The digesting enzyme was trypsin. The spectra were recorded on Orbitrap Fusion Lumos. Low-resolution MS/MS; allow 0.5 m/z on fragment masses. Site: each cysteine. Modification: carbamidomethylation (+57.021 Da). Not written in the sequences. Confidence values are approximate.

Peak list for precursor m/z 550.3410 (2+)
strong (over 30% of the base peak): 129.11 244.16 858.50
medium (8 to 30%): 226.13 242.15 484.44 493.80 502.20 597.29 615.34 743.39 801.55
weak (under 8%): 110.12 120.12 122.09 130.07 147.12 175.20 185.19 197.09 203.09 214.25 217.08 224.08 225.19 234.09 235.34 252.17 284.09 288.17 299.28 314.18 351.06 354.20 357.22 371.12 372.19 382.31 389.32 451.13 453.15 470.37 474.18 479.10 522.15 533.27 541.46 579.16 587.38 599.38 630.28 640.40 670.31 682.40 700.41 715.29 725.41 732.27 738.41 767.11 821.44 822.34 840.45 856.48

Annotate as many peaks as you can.
129.11 [y1-18], 147.12 [y1], 224.08 [b2-18], 225.19 [b2-17], 226.13 [y2-18], 242.15 [b2], 244.16 [y2], 299.28 [b3], 357.22 [y3], 470.37 [y4], 493.80 [y9^2], 541.46 [prec-18^2], 599.38 [y5], 630.28 [b6], 700.41 [y6], 725.41 [b7-18], 743.39 [b7], 801.55 [y7], 840.45 [y8-18], 856.48 [b8], 858.50 [y8]

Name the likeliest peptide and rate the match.
LKGTTELLPK (prob. 0.99)

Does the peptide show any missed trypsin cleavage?
1, namely after K2.

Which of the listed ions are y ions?
y1, y2, y3, y4, y5, y6, y7, y8 and y9.

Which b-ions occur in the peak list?
b2, b3, b6, b7 and b8.

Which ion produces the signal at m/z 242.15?
Assignment for m/z 242.15: b2, i.e. the first 2 residues (LK), charge 1+.